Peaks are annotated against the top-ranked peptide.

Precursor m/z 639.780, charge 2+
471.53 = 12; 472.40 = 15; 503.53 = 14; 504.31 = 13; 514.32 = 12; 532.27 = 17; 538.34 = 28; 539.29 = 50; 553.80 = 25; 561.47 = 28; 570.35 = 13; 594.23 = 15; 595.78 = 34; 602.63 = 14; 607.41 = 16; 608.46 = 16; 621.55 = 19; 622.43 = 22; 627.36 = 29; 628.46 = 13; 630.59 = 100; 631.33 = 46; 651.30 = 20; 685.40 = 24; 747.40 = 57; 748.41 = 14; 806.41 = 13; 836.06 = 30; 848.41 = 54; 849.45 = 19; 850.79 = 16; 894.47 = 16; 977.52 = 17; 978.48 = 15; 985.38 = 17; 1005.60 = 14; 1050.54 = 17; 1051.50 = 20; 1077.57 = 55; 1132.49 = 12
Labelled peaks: 570.35 -> y4+, 685.40 -> y5+ +D, 848.41 -> y6+ +Y, 977.52 -> y7+ +E, 553.80 -> y8++ +E, 594.23 -> b5+, 985.38 -> b8+ +DYL, 1132.49 -> b9+ +F, 630.59 -> parent-H2O++, 849.45 -> y6+ 13C
Interpretation: GDEEYDYLFK (confidence 0.99)
PTMs: none
Theoretical neutral mass: 1277.5452 Da
Neutral mass: 1277.545 Da
Order not fixed by the main ion series: G1-D2, Y7-L8

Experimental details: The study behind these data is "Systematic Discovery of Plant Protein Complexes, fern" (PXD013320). The sample was taken from Ceratopteris richardii. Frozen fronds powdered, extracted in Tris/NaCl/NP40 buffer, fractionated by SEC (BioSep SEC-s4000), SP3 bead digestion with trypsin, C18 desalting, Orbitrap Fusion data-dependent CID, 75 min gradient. Proteolytic enzyme: trypsin. Analysis was carried out on Orbitrap Fusion. Fragments were measured at unit resolution, so match them within 0.5 m/z.